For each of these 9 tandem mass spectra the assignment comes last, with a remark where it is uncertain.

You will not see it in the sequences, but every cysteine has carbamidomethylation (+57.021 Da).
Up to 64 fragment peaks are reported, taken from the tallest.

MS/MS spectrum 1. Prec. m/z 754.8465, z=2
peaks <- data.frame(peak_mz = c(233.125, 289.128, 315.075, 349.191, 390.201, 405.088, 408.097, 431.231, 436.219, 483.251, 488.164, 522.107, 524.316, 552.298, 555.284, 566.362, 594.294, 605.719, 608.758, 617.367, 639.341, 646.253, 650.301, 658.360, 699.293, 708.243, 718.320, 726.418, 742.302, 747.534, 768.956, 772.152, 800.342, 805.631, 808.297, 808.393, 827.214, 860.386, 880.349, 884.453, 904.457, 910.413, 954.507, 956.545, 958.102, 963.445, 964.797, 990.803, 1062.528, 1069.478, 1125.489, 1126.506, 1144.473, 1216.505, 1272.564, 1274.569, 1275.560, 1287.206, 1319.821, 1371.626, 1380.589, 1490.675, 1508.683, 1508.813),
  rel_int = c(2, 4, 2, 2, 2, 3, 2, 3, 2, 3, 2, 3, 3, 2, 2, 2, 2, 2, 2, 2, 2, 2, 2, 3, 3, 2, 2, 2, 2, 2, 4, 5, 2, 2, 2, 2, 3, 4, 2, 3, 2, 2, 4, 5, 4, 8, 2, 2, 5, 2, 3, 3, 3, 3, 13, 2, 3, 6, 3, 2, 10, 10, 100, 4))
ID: not identified
Neutral mass: 1507.678 Da

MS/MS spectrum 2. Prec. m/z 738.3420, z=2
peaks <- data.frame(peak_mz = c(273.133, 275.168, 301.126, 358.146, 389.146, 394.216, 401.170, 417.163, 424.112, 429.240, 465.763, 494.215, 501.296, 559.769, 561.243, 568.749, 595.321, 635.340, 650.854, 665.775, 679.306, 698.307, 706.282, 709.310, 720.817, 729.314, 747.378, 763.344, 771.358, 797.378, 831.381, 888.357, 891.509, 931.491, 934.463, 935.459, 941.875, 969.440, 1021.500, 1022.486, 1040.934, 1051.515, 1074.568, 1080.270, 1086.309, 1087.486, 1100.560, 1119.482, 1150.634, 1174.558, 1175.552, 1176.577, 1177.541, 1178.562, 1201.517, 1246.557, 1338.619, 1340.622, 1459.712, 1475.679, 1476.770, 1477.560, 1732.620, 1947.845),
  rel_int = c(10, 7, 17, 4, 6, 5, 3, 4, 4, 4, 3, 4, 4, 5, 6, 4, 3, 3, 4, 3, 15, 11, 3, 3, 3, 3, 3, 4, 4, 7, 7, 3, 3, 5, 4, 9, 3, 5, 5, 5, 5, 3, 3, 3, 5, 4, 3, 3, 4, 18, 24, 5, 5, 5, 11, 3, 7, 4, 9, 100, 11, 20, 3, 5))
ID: not identified
Neutral mass: 1474.669 Da

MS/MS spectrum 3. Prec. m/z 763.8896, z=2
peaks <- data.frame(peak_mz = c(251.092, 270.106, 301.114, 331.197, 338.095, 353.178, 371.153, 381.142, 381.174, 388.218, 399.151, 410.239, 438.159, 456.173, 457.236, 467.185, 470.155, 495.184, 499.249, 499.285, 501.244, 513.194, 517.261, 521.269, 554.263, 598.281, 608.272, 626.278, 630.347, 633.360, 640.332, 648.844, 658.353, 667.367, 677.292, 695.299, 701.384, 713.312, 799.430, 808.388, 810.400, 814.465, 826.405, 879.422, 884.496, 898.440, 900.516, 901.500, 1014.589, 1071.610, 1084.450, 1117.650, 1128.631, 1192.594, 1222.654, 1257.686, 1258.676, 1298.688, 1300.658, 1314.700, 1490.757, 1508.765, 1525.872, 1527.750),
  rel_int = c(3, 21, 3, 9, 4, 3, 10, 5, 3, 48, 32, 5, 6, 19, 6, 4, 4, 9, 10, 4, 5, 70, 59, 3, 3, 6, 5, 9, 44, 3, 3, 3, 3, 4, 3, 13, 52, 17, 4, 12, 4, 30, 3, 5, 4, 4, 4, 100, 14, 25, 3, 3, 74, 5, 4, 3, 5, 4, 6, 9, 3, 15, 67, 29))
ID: no confident match
Neutral mass: 1525.765 Da

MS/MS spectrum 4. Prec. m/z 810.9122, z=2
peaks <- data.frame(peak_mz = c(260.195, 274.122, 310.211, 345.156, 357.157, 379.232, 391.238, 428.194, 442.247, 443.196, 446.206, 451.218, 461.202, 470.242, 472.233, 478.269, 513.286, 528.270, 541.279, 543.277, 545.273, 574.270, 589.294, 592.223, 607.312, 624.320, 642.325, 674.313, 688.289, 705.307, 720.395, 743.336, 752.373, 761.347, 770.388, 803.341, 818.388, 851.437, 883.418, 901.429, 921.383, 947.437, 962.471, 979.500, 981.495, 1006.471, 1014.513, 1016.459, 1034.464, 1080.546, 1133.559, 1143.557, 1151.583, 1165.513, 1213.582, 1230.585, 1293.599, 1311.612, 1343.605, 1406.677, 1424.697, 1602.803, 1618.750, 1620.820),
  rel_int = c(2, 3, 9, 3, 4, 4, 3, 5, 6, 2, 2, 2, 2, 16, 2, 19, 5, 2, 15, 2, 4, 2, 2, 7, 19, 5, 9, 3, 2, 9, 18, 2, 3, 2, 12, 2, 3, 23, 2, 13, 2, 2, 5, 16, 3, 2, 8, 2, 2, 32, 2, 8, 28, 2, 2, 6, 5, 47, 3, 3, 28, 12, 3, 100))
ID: PVICATQMLESMIK
Posterior probability: 90%
Mass error: +0.8 ppm
Bonds covered: 11 of 13
Neutral mass: 1619.810 Da
Matched peaks: 260.195: y2, 274.122: int IC, 310.211: b3, 345.156: int ICA, 391.238: y3, 442.247: a4, 446.206: int ICAT, 470.242: b4, 478.269: y4, 513.286: a5, 541.279: b5, 607.312: y5, 624.320: b6-H2O, 642.325: b6, 720.395: y6, 752.373: b7-H2O, 770.388: b7, 851.437: y7, 883.418: b8-H2O, 901.429: b8, 962.471: y8-NH3, 979.500: y8, 1014.513: b9, 1080.546: y9, 1133.559: y10-H2O, 1143.557: b10, 1151.583: y10, 1230.585: b11, 1293.599: y11-H2O, 1311.612: y11, 1343.605: b12-H2O, 1406.677: y12-H2O, 1424.697: y12, 1620.820: prec

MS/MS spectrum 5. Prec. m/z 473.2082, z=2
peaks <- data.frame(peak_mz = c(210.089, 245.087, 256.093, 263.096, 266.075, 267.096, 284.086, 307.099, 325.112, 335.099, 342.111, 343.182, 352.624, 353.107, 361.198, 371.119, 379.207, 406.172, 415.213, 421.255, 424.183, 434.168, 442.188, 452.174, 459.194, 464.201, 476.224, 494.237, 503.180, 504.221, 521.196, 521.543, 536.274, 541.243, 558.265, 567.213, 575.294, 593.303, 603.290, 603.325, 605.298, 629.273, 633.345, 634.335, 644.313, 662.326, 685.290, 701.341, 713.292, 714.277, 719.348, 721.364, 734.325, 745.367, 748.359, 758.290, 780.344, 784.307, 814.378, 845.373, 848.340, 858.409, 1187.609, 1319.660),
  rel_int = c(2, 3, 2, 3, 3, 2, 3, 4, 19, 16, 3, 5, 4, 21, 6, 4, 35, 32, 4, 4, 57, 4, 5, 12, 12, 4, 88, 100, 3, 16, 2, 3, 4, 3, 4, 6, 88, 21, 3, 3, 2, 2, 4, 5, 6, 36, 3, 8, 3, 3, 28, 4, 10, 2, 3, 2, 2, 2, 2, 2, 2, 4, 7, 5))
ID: none found
Neutral mass: 944.402 Da

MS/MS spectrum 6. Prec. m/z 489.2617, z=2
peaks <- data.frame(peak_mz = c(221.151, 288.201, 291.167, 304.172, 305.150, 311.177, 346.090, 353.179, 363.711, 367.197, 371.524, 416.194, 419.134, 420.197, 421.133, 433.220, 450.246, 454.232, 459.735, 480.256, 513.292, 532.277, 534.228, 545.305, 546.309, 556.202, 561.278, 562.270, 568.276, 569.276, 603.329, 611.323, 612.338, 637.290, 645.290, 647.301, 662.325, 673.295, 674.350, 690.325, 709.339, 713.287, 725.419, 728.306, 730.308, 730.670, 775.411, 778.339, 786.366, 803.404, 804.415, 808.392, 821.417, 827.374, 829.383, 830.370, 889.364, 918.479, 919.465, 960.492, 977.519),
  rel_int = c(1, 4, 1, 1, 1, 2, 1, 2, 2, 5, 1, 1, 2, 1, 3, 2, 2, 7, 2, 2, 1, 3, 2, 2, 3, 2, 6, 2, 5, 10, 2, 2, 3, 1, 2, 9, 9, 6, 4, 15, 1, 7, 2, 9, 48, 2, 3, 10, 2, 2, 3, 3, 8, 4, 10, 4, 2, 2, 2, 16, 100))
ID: RFEQELR
Posterior probability: 85%
Next best: another sequence or form 15%
Mass error: -0.2 ppm
Bonds covered: 6 of 6
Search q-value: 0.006
Organism: Homo sapiens
Neutral mass: 976.509 Da
Matched peaks: 288.201: y2, 304.172: b2, 416.194: b3-NH3, 433.220: b3, 480.256: prec-H2O 2+, 545.305: y4, 561.278: b4, 662.325: a5, 673.295: b5-NH3, 674.350: y5, 690.325: b5, 775.411: a6, 803.404: b6, 821.417: y6, 977.519: prec

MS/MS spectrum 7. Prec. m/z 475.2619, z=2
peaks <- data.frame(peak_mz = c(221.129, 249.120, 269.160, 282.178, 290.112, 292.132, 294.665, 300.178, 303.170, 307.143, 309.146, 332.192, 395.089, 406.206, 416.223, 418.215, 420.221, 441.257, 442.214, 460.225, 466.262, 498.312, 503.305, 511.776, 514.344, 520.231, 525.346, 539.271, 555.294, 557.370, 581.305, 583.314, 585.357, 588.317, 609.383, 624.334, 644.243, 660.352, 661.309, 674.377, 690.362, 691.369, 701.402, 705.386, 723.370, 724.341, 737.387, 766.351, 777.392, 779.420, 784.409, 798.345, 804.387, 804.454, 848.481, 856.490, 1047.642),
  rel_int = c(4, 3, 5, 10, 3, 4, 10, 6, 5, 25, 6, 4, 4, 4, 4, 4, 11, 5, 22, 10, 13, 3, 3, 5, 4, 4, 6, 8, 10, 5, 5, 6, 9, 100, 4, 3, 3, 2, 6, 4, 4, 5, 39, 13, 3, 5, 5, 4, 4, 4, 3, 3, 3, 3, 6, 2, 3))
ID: TFLPALCK
Posterior probability: 70%
Next best: another sequence or form 30%
Neutral mass: 948.509 Da
Matched peaks: 221.129: a2, 249.120: b2, 290.112: y2-NH3, 294.665: y5 2+, 307.143: y2, 416.223: y7-NH3 2+, 420.221: y3, 441.257: b4-H2O, 442.214: int PALC, 466.262: prec-H2O 2+, 588.317: y5, 701.402: y6, 848.481: y7

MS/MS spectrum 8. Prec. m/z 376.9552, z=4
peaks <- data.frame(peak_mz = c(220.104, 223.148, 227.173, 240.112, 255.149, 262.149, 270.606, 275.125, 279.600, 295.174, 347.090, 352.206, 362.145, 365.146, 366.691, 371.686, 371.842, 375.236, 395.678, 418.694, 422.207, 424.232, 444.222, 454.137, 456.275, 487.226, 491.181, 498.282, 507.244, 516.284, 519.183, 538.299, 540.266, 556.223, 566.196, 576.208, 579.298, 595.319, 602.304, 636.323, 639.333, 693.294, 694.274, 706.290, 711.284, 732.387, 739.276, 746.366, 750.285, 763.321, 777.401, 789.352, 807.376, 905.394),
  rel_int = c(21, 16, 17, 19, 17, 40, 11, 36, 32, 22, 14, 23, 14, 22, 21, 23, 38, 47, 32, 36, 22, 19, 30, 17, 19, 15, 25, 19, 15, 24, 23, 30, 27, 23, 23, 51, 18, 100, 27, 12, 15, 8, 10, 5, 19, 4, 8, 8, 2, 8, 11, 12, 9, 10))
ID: not identified
Neutral mass: 1503.792 Da

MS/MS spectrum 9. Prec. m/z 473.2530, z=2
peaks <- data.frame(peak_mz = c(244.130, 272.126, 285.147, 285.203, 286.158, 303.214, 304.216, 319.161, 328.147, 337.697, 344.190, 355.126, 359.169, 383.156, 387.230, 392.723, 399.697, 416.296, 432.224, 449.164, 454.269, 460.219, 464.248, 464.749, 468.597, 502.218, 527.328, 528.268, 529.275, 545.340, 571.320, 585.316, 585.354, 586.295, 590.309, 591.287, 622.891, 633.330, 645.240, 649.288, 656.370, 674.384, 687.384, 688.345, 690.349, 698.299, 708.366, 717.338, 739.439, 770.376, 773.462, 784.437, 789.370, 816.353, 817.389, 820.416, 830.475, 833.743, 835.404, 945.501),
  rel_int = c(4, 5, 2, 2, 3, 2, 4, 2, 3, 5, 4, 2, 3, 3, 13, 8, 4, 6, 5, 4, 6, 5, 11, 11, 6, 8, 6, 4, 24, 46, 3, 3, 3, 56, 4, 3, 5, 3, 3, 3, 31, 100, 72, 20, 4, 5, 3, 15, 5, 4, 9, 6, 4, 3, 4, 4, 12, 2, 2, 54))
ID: DGVEIEKR
Posterior probability: 75%
Next best: another sequence or form 25%
Neutral mass: 944.491 Da
Matched peaks: 244.130: a3, 272.126: b3, 285.203: y2-H2O, 303.214: y2, 337.697: y5 2+, 383.156: b4-H2O, 387.230: y6 2+, 464.248: prec-H2O 2+, 464.749: prec-H2O 2+ isotope, 527.328: y4-H2O, 545.340: y4, 656.370: y5-H2O, 674.384: y5, 773.462: y6, 830.475: y7, 945.501: prec

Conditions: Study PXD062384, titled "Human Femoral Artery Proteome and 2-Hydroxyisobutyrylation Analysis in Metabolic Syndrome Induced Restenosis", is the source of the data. This sample is of Homo sapiens origin. The peptides result from digestion with trypsin. Measurements were performed with timsTOF Pro as the instrument. The software merged each recognised isotope cluster into one peak at charge 1.